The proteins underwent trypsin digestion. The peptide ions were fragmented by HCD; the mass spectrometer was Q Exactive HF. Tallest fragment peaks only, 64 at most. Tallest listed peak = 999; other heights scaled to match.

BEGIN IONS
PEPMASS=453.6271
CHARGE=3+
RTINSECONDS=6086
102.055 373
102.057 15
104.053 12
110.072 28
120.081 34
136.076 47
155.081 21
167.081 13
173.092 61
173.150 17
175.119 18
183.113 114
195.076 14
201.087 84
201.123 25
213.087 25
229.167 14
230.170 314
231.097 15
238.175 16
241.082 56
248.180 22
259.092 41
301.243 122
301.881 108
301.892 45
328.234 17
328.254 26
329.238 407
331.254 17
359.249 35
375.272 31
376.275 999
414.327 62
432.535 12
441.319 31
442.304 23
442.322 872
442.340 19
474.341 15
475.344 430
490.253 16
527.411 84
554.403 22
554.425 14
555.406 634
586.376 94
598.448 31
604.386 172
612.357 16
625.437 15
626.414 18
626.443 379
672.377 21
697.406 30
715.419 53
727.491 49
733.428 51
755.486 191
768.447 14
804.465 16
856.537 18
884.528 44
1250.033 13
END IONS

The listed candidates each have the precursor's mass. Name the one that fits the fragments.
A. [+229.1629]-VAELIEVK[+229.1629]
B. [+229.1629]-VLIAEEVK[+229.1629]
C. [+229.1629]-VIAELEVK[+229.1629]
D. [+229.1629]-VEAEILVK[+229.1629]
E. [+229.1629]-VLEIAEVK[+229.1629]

B, peptide [+229.1629]-VLIAEEVK[+229.1629].

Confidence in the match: very strong, 99%
Ions assigned:
376.28,y1 +K[+229.1629]
475.34,y2 +V
238.18,y2^2+
604.39,y3 +E
733.43,y4 +E
804.47,y5 +A
329.24,b1 +[+229.1629]-V
442.32,b2 +L
555.41,b3 +I
626.44,b4 +A
755.49,b5 +E
884.53,b6 +E
359.25,y1-NH3
586.38,y3-H2O
715.42,y4-H2O
301.24,a1
414.33,a2
527.41,a3
598.45,a4
727.49,a5
856.54,a6
173.09,internal-AE-CO
201.09,internal-AE
231.10,internal-EE-CO
241.08,internal-EE-H2O
259.09,internal-EE
102.06,imm(E)
230.17,tag ion